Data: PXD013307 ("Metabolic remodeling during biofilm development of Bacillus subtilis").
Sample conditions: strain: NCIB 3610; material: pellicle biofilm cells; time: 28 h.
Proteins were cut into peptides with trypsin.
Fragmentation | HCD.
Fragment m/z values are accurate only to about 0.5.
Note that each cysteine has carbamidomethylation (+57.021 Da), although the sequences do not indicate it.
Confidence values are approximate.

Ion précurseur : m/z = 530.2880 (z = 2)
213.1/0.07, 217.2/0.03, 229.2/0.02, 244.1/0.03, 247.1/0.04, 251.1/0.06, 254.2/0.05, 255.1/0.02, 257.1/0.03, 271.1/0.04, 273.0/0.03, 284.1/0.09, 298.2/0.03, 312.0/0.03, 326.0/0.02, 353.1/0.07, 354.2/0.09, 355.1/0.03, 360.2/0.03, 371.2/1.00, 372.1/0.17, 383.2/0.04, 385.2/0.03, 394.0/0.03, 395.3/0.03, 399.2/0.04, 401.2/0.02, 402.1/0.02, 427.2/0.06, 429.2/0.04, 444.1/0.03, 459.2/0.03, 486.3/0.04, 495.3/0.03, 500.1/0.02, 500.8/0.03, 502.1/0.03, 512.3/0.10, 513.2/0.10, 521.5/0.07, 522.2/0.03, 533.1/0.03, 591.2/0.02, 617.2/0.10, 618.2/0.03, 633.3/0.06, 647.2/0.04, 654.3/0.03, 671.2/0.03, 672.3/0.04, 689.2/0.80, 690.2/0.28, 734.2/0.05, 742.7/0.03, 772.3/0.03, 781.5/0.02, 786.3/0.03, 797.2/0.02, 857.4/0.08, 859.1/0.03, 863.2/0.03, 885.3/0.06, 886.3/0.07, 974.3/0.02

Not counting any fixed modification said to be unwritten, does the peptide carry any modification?
No, there is none to report.

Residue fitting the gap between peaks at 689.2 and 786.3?
The distance between the peaks is 97.1, which fits the residue mass of proline (P), 97.1.

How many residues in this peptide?
Residue count: 9.

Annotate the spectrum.
371.2	y3
633.3	y5
271.1	b3
427.2	b4
689.2	b6
786.3	b7
257.1	y2-17
354.2	y3-17
772.3	y6-17
254.2	b3-17
671.2	b6-18
672.3	b6-17
399.2	a4
857.4	a8
372.1	y3 iso1
690.2	b6 iso1

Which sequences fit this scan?
1. GVNRFDPVR - 0.99